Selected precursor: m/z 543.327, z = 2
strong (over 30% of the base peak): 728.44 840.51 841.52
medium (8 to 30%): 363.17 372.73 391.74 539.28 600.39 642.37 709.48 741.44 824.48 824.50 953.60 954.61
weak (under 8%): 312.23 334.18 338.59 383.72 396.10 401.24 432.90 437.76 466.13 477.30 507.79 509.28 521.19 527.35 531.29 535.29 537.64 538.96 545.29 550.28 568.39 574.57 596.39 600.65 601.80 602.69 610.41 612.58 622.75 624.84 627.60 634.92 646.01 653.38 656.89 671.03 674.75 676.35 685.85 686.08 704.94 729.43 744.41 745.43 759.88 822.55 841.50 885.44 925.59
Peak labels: 477.30: b8²⁺ | 600.39: y5 | 642.37: b5 | 728.44: y6 | 741.44: b6 | 824.50: y7-NH3 | 840.51: b7 | 841.52: y7 | 953.60: b8 | 954.61: y8
Sequences that fit:
1) MIIQRVVLN - firm
Matched intensity: 43%
Cleavages seen: 8 of 8
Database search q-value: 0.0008
Organism: Mus musculus
Measured neutral mass: 1084.639 Da
Residues the ladder does not order: none

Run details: Sample origin: Mus musculus. The samples were not digested with a protease. Instrument used: timsTOF HT.